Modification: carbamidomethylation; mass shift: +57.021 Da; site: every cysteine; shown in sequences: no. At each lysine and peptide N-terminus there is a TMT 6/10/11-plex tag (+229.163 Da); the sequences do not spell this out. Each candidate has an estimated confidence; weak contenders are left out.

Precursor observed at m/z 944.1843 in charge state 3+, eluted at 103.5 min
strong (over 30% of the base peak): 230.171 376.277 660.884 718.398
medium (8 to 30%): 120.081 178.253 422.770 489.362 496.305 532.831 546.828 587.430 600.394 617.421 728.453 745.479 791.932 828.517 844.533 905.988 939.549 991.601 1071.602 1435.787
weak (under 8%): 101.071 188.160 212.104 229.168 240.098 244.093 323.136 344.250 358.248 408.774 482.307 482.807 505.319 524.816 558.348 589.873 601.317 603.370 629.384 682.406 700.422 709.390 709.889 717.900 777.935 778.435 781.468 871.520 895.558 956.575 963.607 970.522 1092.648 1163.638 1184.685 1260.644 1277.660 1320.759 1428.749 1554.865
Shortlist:
#1 KQEFTLDDFLDQM[+15.9949]QQLK (99%)
PTMs: oxidation on M13; Theoretical neutral mass: 2829.5191 Da; Error: +4.2 ppm; Bond coverage: 14 of 16; Protein match: Signal recognition particle protein (ffh, B8FRL7); Taxon: Desulfitobacterium hafniense
Peak assignments:
376.277: y1+
489.362: y2+
617.421: y3+
745.479: y4+
587.430: b1+
358.248: b2++
844.533: b3+
422.770: b3++
991.601: b4+
496.305: b4++
1092.648: b5+
546.828: b5++
603.370: b6++
1320.759: b7+
660.884: b7++
1435.787: b8+
718.398: b8++
791.932: b9++
905.988: b11++
600.394: y3-NH3+
728.453: y4-NH3+
828.517: y5-CH4SO+
956.575: y6-CH4SO+
1071.602: y7-CH4SO+
1184.685: y8-CH4SO+
709.390: b8-H2O++
709.889: b8-NH3++
963.607: a4+
244.093: int DQ
101.071: Imm-Q
120.081: Imm-F
230.171: cleaved tag

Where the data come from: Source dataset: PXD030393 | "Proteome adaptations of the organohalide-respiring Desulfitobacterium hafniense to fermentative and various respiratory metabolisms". The sample was prepared from Desulfitobacterium hafniense DCB-2. Recorded for this sample: strain: DCB-2; material: cells; extract: OFF-Gel peptide fraction; fraction: 01. Cleaved with trypsin. MS2 spectra: HCD, acquired on Orbitrap Fusion Lumos.